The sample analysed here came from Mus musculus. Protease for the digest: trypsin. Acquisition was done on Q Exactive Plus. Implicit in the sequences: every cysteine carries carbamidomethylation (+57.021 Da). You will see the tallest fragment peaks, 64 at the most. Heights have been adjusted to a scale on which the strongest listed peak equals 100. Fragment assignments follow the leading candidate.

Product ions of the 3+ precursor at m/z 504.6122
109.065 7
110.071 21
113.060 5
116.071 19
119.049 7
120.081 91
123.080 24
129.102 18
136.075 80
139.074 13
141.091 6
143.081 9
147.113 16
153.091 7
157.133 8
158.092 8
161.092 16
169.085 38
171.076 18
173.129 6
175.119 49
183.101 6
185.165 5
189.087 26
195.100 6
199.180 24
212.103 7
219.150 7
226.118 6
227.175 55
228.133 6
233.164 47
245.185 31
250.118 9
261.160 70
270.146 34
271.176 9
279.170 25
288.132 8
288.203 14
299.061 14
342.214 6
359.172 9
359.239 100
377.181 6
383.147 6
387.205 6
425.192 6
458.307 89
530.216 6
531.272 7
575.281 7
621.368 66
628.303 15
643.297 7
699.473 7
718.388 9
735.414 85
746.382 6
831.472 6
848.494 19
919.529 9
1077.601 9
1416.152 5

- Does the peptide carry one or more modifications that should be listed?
  No, there is none to report.

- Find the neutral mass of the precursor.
  It comes to 1510.815 Da, via (m/z − 1.00728) × 3.

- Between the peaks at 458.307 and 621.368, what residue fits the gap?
  The residue mass of tyrosine (Y) is 163.063, which matches the gap of 163.061.

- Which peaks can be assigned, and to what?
    175.119 y1 +R
  288.203 y2 +L
  359.239 y3 +A
  458.307 y4 +V
  621.368 y5 +Y
  735.414 y6 +N
  848.494 y7 +L
  919.529 y8 +A
  1077.601 y10 +GT
  189.087 b2 +ST
  158.092 y1-NH3
  271.176 y2-NH3
  342.214 y3-NH3
  718.388 y6-NH3
  831.472 y7-NH3
  171.076 b2-H2O
  270.146 b3-H2O
  575.281 b6-H2O
  161.092 a2
  228.133 LN internal
  377.181 NYV internal
  120.081 immonium F
  136.075 immonium Y

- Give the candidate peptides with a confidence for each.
  STVFGTALNYVALR 99%

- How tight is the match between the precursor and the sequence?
  The error is +0.3 ppm, given a calculated m/z of 504.6121.